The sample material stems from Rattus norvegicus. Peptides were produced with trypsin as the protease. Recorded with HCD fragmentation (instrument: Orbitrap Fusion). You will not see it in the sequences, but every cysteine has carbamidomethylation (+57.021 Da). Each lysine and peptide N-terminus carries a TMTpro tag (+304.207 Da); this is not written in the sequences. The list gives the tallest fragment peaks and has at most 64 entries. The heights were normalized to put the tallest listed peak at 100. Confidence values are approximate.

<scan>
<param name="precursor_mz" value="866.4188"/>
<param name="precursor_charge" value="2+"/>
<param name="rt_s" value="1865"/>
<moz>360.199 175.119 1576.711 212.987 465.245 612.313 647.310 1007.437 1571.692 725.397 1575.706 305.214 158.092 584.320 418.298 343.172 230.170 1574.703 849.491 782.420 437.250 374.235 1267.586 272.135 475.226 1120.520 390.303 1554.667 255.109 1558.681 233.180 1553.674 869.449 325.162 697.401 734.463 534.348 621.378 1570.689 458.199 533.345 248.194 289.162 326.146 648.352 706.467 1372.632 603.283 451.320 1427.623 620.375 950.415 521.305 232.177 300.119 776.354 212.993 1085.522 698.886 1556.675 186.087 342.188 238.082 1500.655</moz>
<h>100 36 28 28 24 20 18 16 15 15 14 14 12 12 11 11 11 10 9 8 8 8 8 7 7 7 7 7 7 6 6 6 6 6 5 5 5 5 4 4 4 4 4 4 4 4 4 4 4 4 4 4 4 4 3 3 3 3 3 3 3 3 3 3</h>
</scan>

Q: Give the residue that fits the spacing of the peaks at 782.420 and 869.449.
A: The two peaks differ by 87.029; this matches serine (S), residue mass 87.032.

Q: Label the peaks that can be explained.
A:
y1: 175.119
y2: 289.162
y3: 360.199
y4: 475.226
y6: 647.310
y7: 776.354
y9: 950.415
y10: 1007.437
y11: 1120.520
y12: 1267.586
b1: 465.245
b2: 612.313
b3: 725.397
b4: 782.420
b5: 869.449
b7: 1085.522
b10: 1372.632
y1-17: 158.092
y2-17: 272.135
y3-18: 342.188
y3-17: 343.172
y4-17: 458.199
a1: 437.250
a2: 584.320
a3: 697.401
internal AN: 186.087
cleaved tag: 305.214

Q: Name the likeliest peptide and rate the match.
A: CFLGSSETADANR
How sure: firm, 99%
Close rivals: -